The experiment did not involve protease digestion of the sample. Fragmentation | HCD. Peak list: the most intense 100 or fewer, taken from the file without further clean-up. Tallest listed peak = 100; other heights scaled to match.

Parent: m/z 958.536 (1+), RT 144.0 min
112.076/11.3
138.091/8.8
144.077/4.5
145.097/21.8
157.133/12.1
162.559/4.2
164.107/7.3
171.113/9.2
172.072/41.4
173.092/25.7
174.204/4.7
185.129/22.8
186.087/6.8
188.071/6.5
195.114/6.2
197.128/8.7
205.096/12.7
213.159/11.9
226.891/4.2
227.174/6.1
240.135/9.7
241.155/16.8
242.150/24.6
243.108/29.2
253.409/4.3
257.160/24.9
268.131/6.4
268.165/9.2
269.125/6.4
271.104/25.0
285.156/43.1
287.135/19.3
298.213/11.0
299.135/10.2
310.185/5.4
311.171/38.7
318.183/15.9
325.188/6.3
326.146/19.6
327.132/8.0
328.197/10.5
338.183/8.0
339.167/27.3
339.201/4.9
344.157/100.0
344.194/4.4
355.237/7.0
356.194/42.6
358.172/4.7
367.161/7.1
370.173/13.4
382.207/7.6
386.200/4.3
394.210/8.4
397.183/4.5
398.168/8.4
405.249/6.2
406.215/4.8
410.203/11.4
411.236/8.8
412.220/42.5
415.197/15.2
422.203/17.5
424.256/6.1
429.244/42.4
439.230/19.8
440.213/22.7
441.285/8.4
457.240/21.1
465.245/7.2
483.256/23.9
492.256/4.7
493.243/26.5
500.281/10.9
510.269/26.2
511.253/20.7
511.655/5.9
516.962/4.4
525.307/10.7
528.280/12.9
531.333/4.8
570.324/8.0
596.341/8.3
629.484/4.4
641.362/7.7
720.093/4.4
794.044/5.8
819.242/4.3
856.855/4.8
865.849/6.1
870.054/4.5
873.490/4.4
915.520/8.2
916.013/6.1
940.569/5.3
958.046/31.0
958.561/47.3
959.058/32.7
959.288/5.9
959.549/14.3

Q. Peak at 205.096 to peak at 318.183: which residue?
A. For a gap of 113.087, the match is leucine or isoleucine (L/I), with residue mass 113.084.

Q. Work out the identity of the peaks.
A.
mz,ion
205.096,y1 +W
318.183,y2 +L
173.092,b2 +TA
287.135,b3 +N
344.157,b4 +G
457.240,b5 +I
528.280,b6 +A
641.362,b7 +L
326.146,b4-H2O
327.132,b4-NH3
439.230,b5-H2O
440.213,b5-NH3
510.269,b6-H2O
511.253,b6-NH3
145.097,a2
429.244,a5
500.281,a6
242.150,internal-GIA
243.108,internal-ANG
285.156,internal-NGI
298.213,internal-IAL
355.237,internal-GIAL
356.194,internal-ANGI

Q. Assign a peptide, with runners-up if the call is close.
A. TANGIALLW
Probability: 99%
Lower-ranked matches: nothing close

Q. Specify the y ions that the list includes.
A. y1 and y2.

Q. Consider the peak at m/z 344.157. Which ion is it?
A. m/z: 344.157 | Ion: b4 | Description: the first 4 residues (TANG), charge 1+